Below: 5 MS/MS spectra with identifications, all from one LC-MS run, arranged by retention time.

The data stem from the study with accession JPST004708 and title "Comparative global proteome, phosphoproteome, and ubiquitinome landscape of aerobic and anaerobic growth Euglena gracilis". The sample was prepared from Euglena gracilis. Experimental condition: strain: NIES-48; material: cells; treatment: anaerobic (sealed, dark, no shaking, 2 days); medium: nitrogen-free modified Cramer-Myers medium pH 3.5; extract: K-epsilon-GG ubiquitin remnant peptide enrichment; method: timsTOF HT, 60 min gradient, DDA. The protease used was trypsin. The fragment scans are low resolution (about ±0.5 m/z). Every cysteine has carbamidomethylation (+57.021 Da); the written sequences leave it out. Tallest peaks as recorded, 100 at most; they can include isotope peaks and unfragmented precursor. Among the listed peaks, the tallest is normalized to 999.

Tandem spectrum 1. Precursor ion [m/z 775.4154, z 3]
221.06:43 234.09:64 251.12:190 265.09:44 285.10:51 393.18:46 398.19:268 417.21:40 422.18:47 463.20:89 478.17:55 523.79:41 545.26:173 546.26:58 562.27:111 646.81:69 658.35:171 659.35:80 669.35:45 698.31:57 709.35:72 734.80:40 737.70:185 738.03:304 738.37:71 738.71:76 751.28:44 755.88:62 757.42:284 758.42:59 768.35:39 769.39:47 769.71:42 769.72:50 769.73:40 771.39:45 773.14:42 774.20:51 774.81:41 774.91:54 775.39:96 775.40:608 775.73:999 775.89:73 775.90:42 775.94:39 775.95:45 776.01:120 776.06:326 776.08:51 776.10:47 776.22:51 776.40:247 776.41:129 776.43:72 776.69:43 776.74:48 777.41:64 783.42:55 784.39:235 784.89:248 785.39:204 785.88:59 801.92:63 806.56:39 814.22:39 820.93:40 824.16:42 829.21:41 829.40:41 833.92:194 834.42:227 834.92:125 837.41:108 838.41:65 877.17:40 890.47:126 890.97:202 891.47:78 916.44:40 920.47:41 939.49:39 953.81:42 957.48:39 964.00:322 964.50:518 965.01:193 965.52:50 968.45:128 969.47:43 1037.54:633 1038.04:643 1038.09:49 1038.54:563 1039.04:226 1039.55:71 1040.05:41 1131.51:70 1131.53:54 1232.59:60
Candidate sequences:
1. LHFFLVGFAPLTSRGSQQYR (99%)
Modifications: none
Formula: C109H162N30O27
Measured neutral mass: 2323.224 Da
Peak labels: b2 at 251.12, b3 at 398.19, b4 at 545.26, b4 iso1 at 546.26, y11(2+) at 646.81, b5 at 658.35, b5 iso1 at 659.35, y19(3+) at 738.03, y6 at 738.37, y13(2+) at 755.88, b6 at 757.42, b6 iso1 at 758.42, y14(2+) at 784.39, y15(2+) at 834.42, y16(2+) at 890.97, y17(2+) at 964.50, y18(2+) at 1038.04

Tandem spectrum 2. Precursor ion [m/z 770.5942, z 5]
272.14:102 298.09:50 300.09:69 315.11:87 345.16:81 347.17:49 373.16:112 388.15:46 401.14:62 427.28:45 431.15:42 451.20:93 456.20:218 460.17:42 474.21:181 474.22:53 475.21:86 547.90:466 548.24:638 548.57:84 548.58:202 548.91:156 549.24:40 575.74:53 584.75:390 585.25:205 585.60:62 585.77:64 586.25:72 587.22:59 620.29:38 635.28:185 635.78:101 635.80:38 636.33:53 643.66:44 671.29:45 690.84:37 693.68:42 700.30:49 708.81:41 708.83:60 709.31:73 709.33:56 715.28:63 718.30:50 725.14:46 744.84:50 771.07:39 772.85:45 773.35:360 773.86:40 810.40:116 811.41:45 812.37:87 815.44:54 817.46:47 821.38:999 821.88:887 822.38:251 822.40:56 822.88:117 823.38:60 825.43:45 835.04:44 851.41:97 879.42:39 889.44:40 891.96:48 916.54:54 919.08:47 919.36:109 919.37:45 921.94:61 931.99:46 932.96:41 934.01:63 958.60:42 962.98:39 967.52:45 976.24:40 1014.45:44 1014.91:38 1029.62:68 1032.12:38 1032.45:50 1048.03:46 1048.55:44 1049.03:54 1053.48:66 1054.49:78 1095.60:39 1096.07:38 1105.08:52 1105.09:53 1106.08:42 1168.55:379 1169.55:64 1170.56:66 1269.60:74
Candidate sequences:
1. WQDTTTADLFAGKKVVVFSLPGAFTPTCSSNHLPR (90%)
Modifications: only the fixed ones
Formula: C174H266N46O51S
From protein: Peroxiredoxin (prx4, W8VMP7)
Position in protein: 28-62
Measured neutral mass: 3847.935 Da
Peak labels: y2 at 272.14, b2-NH3 at 298.09, b2 at 315.11, y10(2+) at 584.75, y11(2+) at 635.28, b6-H2O at 715.28, y14(2+) or b14-H2O(2+) at 773.35, y7 at 810.40, y7 iso1 at 811.41, y15(2+) at 821.38, b8 at 919.36, b9-H2O at 1014.45, b9 at 1032.45, b19(2+) at 1048.03, y9-H2O at 1053.48, y9-NH3 at 1054.49, y10 at 1168.55, y10 iso1 at 1169.55, y11 at 1269.60

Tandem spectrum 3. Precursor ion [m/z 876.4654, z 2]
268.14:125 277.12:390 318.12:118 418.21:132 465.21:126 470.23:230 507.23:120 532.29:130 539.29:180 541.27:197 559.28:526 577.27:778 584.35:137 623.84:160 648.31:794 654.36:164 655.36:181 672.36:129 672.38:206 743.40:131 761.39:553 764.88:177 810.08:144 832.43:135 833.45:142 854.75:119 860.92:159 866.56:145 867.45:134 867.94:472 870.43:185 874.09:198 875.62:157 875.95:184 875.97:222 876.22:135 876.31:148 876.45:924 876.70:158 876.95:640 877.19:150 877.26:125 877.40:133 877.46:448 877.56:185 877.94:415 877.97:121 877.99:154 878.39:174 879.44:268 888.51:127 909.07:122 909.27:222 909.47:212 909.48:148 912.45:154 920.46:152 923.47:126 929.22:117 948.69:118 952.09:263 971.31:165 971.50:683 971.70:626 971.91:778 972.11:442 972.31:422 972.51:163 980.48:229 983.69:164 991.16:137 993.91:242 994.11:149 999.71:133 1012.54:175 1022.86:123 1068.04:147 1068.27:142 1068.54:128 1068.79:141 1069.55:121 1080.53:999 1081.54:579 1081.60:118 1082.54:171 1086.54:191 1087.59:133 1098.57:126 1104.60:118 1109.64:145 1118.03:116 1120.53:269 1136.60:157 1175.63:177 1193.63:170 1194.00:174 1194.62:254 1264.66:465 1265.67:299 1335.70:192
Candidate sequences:
1. TTLTAAITM[Oxidation]ALAATGNSK (99%)
Modifications: oxidation on M9
Formula: C73H130N20O27S
From protein: Elongation factor Tu, chloroplastic (tufA, P02991)
Position in protein: 26-43
Measured neutral mass: 1750.916 Da
Peak labels: b5-H2O at 470.23, b6-H2O at 541.27, b6 at 559.28, y6 at 577.27, y7 at 648.31, b7-H2O at 654.36, b7 at 672.38, y8-H2O at 743.40, y8 at 761.39, y9 at 832.43, b9 at 920.46, y11 at 1080.53, y11 iso1 at 1081.54, b11-H2O at 1086.54, b11-H2O iso1 at 1087.59, b11 at 1104.60, b12 at 1175.63, y12 at 1193.63, y13 at 1264.66, y13 iso1 at 1265.67, y14 at 1335.70

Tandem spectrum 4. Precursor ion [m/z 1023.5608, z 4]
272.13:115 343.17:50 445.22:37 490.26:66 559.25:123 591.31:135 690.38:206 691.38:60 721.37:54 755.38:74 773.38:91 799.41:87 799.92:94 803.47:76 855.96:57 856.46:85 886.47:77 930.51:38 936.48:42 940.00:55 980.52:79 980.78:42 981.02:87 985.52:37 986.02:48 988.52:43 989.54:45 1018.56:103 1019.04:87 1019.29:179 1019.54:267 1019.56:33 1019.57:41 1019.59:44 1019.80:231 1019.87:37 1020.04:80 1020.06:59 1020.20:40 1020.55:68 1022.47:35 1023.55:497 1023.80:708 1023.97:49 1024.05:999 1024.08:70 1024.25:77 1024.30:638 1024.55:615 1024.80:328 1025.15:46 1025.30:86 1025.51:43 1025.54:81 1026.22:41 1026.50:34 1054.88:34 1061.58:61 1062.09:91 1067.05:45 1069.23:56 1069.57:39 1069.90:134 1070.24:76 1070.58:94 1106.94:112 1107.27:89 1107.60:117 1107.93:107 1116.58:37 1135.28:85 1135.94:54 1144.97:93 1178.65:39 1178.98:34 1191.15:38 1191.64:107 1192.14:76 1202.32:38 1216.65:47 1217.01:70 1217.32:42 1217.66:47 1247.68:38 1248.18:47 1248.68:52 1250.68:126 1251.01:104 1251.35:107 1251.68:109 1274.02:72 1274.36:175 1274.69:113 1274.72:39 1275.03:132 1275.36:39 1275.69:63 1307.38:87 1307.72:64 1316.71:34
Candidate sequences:
1. TAVATDTILNQKGQGVICVYVAIGQKASSVSQIVTTLEK (99%)
Modifications: only the fixed ones
Formula: C178H304N48O59S
From protein: ATP synthase subunit alpha, chloroplastic (atpA, P30392)
Position in protein: 177-215
Measured neutral mass: 4090.214 Da
Peak labels: b3 at 272.13, b4 at 343.17, y4 at 490.26, b6 at 559.25, y5 at 591.31, y6 at 690.38, y6 iso1 at 691.38, b14(2+) at 721.37, b8-H2O at 755.38, b8 at 773.38, b16(2+) at 799.41, y7 at 803.47, b17(2+) at 855.96, b9 at 886.47, y18(2+) at 930.51, y19(2+) at 980.52, b19(2+) at 985.52, y9 at 1018.56, precursor-H2O(4+) at 1019.29, y20(2+) at 1062.09, b20(2+) at 1067.05, y30(3+) at 1069.57, y31(3+) at 1107.27, b21(2+) at 1116.58, y32(3+) at 1144.97, y22(2+) at 1191.15, y23(2+) at 1248.18, y35(3+) at 1250.68, y36(3+) at 1274.36, y37(3+) at 1307.38

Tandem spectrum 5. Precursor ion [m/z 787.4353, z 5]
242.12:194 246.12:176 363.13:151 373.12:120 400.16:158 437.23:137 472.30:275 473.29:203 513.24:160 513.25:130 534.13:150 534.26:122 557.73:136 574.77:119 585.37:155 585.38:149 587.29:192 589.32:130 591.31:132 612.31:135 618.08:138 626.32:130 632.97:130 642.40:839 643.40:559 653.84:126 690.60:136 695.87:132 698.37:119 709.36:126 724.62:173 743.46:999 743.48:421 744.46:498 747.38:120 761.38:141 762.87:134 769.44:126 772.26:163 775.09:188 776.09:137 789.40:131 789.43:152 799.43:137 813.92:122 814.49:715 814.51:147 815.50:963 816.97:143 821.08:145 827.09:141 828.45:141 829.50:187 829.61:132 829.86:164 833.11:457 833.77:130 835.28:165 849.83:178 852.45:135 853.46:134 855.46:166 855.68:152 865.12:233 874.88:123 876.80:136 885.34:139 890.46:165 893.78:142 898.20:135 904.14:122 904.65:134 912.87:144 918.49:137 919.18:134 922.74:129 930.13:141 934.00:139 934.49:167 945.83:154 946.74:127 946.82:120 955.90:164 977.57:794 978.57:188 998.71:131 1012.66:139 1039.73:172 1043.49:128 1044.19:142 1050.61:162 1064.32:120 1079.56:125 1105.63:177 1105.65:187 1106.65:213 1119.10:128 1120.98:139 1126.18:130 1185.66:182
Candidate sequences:
1. IQGDVVLAAAYAHELPIHGAVVGLTNFAGAYATGLLLAR (99%)
Modifications: none
Formula: C181H286N48O50
From protein: 60S large subunit ribosomal protein uL18 (A0A7L5NT06)
Position in protein: 68-106
Measured neutral mass: 3932.140 Da
Peak labels: b2 at 242.12, y2 at 246.12, y4 at 472.30, b5 at 513.24, y5 at 585.37, b6 at 612.31, y6 at 642.40, y7 at 743.46, y8 at 814.49, y9 at 977.57, y11 at 1105.65